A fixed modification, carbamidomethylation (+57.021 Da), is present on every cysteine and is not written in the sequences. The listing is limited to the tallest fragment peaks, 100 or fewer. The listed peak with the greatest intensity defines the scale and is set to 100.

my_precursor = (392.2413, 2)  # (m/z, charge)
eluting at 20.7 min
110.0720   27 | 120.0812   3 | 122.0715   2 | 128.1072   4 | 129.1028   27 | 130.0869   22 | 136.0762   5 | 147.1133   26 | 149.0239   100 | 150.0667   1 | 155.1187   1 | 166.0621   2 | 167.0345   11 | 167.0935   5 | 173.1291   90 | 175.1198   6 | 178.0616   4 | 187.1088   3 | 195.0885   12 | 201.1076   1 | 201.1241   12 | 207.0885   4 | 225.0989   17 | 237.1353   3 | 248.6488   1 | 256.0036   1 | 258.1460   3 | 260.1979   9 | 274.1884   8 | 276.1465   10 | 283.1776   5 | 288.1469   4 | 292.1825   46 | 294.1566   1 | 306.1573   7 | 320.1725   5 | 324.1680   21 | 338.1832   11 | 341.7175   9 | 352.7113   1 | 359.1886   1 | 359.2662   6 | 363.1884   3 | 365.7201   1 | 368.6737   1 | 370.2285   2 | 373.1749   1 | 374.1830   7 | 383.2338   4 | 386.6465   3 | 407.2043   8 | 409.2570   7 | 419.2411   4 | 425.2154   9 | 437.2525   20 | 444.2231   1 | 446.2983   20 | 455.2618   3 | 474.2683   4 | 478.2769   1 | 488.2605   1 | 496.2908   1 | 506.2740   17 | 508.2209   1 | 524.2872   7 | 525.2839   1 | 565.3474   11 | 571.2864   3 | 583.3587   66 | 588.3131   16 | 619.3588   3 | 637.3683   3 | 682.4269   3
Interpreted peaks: y1 (147.1133); y2 (260.1979); y3 (359.2662); y4 (446.2983); y5 (583.3587); y5(2+) (292.1825); y6 (682.4269); y6(2+) (341.7175); b2 (201.1241); b3 (338.1832); b4 (425.2154); b5 (524.2872); b6 (637.3683); y1-H2O (129.1028); y1-NH3 (130.0869); y5-H2O (565.3474); y5-H2O(2+) (283.1776); b3-H2O (320.1725); b4-H2O (407.2043); b5-H2O (506.2740); b6-H2O (619.3588); a2 (173.1291); a5 (496.2908); p-H2O(2+) (383.2338); internal SV (187.1088); internal HS-H2O (207.0885); internal HS (225.0989); internal VH (237.1353); internal VHS-H2O (306.1573); internal VHS (324.1680); internal HSVI (437.2525); imm. H (110.0720)
Plausible peptides:
1) TVHSVIK, probability 0.99
Chemical formula: C35H62N10O10
Calculated monoisotopic mass: 782.4650 Da
Matched intensity: 68%
Cleavages seen: 6 of 6
Protein match: N-acetylgalactosaminyltransferase 7 (GALNT7, Q86SF2)
Position in protein: 226-232
Species: Homo sapiens
Observed mass: 782.468 Da

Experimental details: Sample from Homo sapiens. The digesting enzyme was trypsin. How were the ions fragmented? By HCD.